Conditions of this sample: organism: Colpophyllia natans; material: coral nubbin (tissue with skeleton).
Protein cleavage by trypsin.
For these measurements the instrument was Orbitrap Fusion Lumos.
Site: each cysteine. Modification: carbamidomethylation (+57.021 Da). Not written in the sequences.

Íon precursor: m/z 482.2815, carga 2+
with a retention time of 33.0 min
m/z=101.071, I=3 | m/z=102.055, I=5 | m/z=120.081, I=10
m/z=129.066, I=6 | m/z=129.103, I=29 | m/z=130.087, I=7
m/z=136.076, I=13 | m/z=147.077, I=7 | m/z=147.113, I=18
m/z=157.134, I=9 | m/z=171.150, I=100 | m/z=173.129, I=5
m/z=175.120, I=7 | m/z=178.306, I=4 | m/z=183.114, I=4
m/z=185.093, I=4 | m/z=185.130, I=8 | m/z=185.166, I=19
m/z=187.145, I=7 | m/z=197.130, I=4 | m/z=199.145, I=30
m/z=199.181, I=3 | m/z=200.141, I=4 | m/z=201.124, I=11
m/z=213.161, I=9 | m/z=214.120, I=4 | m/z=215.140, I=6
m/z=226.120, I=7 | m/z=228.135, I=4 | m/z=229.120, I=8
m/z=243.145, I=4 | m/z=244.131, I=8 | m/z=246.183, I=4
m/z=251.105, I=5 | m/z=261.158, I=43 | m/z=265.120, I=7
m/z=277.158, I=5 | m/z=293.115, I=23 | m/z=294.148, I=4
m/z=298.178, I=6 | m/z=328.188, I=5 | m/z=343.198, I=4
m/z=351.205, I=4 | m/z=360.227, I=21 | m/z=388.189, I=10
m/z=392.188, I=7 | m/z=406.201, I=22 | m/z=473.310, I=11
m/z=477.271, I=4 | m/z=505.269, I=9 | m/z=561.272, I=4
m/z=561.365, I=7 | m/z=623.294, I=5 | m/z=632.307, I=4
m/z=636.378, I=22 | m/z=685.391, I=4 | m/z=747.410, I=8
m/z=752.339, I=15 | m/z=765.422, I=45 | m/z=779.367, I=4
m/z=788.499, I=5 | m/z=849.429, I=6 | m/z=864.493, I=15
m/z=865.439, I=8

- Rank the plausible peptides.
  VVEYLVNK [0.99]

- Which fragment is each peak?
  immonium E (102.055) | y1-H2O (129.103) | y1-NH3 (130.087) | immonium Y (136.076) | y1 (147.113) | a2 (171.150) | internal LV-CO (185.166) | b2 (199.145) | internal VE-CO (201.124) | internal LV (213.161) | internal VN (214.120) | internal VE (229.120) | y2-H2O (243.145) | y2-NH3 (244.131) | y2 (261.158) | internal EY-CO (265.120) | internal YL (277.158) | internal EY (293.115) | b3 (328.188) | y3-NH3 (343.198) | y3 (360.227) | internal EYL-H2O (388.189) | internal EYL (406.201) | y4 (473.310) | internal VEYL (505.269) | y5 (636.378) | b6-H2O (685.391) | y6-H2O (747.410) | y6 (765.422) | y7 (864.493)

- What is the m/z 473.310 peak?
  The identity of the m/z 473.310 peak is y4: the last 4 residues (LVNK), charge 1+.